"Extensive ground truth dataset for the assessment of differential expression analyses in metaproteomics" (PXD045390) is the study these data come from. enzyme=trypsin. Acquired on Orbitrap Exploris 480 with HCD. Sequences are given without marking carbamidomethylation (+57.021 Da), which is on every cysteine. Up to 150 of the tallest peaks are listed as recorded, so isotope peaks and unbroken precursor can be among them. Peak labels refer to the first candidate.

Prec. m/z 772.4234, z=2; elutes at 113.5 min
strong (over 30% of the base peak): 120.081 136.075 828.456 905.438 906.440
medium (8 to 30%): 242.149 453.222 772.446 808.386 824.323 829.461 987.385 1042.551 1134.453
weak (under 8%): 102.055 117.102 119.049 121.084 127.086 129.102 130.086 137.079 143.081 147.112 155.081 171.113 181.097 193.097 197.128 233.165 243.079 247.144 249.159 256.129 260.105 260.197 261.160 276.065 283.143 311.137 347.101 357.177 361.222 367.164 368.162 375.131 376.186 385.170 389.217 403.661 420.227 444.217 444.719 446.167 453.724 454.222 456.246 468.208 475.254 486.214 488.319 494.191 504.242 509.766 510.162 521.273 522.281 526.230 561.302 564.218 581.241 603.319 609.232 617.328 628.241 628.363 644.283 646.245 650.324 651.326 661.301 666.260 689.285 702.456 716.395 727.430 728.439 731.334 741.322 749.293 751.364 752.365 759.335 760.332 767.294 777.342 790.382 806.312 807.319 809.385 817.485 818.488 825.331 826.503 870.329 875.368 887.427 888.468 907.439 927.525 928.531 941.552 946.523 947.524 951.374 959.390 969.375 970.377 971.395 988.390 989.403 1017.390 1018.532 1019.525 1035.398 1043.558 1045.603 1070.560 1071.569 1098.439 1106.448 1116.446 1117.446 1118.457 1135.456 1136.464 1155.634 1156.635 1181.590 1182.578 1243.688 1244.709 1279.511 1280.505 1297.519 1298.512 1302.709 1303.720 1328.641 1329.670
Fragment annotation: 561.302: y5, 828.456: y8 +PGL, 927.525: y9 +V, 1042.551: y10 +D, 1155.634: y11 +I, 1302.709: y12 +F, 143.081: b2 +AA, 242.149: b3 +V, 389.217: b4 +F, 617.328: b6 +ID, 716.395: b7 +V, 361.222: a4, 376.186: internal-FID, 475.254: internal-VFID, 120.081: imm(F), 121.084: imm(F) iso1, 829.461: y8 iso1, 928.531: y9 iso1, 1043.558: y10 iso1, 1156.635: y11 iso1, 1303.720: y12 iso1
Sequences that fit:
  AAVFIDVPGLTTSPR - good, 90%
Theoretical neutral mass: 1542.8406 Da; Precursor mass error: -5.4 ppm; Share of listed intensity explained: 21%; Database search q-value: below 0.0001; Protein's organism: Rhizobium johnstonii; Precursor neutral mass: 1542.832 Da
Probable second peptide in the scan: VCDAYGTGYFYIPGTETCLK, charge 3, m/z 772.35; its peaks: 147.112: y1, 260.105: b2, 260.197: y2, 375.131: b3, 420.227: y3, 446.167: b4, 521.273: y4, 609.232: b5, 751.364: y6, 808.386: y7, 824.323: b8, 905.438: y8, 987.385: b9, 1134.453: b10, 1181.590: y10, 1297.519: b11